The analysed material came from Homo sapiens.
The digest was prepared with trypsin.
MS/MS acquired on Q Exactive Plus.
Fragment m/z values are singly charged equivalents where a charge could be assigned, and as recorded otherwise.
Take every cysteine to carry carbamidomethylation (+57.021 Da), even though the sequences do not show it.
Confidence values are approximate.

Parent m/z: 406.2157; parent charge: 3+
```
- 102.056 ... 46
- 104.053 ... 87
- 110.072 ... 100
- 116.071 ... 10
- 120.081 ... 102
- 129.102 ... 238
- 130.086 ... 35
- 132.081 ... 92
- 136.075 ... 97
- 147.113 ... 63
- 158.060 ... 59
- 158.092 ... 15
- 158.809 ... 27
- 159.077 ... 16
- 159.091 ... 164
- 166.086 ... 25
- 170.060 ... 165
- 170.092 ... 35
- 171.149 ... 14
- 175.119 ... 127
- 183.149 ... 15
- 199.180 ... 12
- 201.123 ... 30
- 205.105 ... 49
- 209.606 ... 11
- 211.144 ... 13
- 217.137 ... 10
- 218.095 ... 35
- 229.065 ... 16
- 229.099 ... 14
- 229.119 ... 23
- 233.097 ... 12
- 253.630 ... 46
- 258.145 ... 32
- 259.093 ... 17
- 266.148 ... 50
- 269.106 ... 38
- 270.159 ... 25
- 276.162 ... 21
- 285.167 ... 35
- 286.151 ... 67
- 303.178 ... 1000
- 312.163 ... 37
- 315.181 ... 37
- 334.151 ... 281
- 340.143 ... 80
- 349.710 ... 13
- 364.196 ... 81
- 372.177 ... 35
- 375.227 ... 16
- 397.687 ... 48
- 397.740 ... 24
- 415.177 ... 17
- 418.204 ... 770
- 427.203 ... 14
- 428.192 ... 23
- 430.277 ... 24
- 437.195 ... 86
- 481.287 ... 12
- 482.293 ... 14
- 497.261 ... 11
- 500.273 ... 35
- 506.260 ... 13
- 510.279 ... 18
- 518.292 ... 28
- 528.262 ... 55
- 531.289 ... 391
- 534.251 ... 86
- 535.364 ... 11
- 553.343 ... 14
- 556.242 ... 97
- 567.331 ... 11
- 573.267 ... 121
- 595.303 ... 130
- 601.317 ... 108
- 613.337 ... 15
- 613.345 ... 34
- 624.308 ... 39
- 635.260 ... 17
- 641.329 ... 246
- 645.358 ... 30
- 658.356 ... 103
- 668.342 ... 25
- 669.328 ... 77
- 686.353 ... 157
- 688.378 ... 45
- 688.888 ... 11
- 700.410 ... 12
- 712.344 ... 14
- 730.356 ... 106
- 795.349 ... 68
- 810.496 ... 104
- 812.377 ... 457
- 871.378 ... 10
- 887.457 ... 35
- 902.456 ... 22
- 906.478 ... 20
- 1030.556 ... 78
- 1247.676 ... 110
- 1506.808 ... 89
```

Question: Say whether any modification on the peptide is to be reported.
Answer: No, nothing to report.

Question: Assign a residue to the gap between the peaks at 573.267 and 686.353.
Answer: The interval measures 113.086 and matches leucine or isoleucine (L/I), residue mass 113.084.

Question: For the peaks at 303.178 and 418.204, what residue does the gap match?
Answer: The residue mass of aspartate (D) is 115.027, which matches the gap of 115.026.

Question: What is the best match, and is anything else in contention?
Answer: WKEELLDQR - 99%

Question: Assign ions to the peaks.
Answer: 102.06 Imm-E | 158.09 b2^2 | 159.09 Imm-W | 175.12 y1 | 201.12 internal LD-CO | 209.61 y3^2 | 229.12 internal LD | 258.15 internal KE | 259.09 internal EE | 266.15 y4^2 | 285.17 y2-H2O | 286.15 y2-NH3 | 303.18 y2 | 315.18 b2 | 372.18 internal EEL | 418.20 y3 | 500.27 internal KEEL | 531.29 y4 | 556.24 b4-NH3 | 573.27 b4 | 658.36 a5 | 668.34 b5-H2O | 669.33 b5-NH3 | 686.35 b5 | 902.46 y7 | 1030.56 y8

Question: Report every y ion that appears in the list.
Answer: y1, y2, y3, y4, y7 and y8.

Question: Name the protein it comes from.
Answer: S phase cyclin A-associated protein in the endoplasmic reticulum (SCAPER, Q9BY12), residues 582 to 590.